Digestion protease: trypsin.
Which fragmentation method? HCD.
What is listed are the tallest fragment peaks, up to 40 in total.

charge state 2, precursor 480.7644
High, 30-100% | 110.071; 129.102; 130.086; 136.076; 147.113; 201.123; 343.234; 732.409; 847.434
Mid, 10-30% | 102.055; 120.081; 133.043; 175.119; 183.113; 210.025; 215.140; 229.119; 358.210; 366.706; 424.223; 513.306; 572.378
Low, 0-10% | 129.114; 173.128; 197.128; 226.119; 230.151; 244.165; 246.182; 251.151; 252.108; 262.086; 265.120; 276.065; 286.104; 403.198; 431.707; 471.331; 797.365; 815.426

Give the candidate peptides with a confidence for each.
LDC[+57.0215]TKPVK
Estimated confidence: 99%
Other contenders: none

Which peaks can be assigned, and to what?
y(1)-H2O 129.10, y(1) 147.11, y(7) 847.43, a(2) 201.12, y(1)-NH3 130.09, y(6) 732.41, y(3) 343.23, y(6)²⁺ 366.71, y(7)²⁺ 424.22, b(2) 229.12, y(5) 572.38, imm. C(cam) 133.04, int TK 230.15, y(4) 471.33, y(2) 246.18, int DC[+57.0215] 276.07, int C[+57.0215]T 262.09, int PV 197.13

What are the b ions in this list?
b2.

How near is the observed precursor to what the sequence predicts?
+3.4 ppm, based on a calculated m/z of 480.7628.

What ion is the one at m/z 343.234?
The peak at m/z 343.234 belongs to y(3), i.e. the last 3 residues (PVK), charge 1+.